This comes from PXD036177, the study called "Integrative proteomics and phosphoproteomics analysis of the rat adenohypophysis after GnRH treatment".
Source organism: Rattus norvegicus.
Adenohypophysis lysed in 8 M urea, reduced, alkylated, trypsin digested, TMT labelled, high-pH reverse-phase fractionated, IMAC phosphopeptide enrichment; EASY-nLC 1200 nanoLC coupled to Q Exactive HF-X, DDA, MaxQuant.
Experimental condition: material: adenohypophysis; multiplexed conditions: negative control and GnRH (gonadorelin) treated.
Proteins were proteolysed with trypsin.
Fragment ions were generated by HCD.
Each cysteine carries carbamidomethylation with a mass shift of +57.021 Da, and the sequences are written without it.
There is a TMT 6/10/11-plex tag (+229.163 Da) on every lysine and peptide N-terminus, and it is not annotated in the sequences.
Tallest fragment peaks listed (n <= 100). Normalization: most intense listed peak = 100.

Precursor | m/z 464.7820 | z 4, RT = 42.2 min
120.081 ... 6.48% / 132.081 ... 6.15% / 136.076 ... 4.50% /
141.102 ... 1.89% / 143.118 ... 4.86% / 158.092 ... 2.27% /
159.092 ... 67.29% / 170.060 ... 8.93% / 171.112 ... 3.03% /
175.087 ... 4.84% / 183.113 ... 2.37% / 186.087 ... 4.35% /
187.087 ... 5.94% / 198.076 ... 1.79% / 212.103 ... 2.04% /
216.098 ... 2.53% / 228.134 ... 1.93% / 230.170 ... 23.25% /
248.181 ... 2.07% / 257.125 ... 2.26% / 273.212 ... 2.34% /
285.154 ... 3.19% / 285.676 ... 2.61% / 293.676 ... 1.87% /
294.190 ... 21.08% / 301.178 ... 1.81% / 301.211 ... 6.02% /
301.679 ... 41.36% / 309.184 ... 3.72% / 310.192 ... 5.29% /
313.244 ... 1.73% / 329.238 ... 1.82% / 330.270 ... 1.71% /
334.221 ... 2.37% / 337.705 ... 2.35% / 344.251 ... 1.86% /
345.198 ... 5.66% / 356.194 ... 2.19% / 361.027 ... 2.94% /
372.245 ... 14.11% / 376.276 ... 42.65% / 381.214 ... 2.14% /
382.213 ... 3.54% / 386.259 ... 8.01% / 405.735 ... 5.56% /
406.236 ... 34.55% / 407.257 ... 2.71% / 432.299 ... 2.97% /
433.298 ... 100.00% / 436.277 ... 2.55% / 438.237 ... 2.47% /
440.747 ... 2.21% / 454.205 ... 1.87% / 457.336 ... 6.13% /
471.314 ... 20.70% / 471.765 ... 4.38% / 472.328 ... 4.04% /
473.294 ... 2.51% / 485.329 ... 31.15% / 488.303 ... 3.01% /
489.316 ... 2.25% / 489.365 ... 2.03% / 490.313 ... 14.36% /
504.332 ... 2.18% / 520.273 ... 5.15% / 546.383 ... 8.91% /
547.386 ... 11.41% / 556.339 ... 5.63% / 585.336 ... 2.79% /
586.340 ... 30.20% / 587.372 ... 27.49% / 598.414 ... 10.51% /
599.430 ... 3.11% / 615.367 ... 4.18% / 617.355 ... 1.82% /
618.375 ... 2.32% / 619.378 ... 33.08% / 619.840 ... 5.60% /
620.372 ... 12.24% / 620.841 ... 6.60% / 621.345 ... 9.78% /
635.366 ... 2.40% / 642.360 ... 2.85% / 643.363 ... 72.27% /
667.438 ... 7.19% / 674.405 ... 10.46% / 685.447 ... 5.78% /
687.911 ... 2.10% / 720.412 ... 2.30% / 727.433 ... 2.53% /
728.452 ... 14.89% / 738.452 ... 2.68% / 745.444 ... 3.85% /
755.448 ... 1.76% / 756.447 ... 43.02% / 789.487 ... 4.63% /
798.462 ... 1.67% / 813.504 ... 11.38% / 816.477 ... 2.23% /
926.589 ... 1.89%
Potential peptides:
1. VGVLSAGINAASPNK, 0.99
Formula: C76[13C]8H144N20[15N]2O24
Theoretical neutral mass: 1855.0933 Da
Cleavages seen: 13 of 14
From protein: Maltose/maltodextrin-binding periplasmic protein (malE, P0AEX9)
Taxon: Escherichia coli
Termini: one end was not made by the enzyme
Residues the ladder does not order: A6-G7
What each peak is: int SAG at 216.098; tag ion at 230.170; int NAA at 257.125; int GIN at 285.154; y3-NH3++ at 285.676; y3++ at 294.190; b1 at 329.238; y4++ at 337.705; int AGIN at 356.194; y1 at 376.276; b2 at 386.259; a3 at 457.336; y2-NH3 at 473.294; b3 at 485.329; y2 at 490.313; y10++ at 586.340; y3 at 587.372; b4 at 598.414; y11-H2O++ at 620.841; y11-NH3++ at 621.345; b5-H2O at 667.438; y4 at 674.405; b5 at 685.447; y5-H2O at 727.433; y5 at 745.444; y6-H2O at 798.462; b7 at 813.504; y6 at 816.477; b8 at 926.589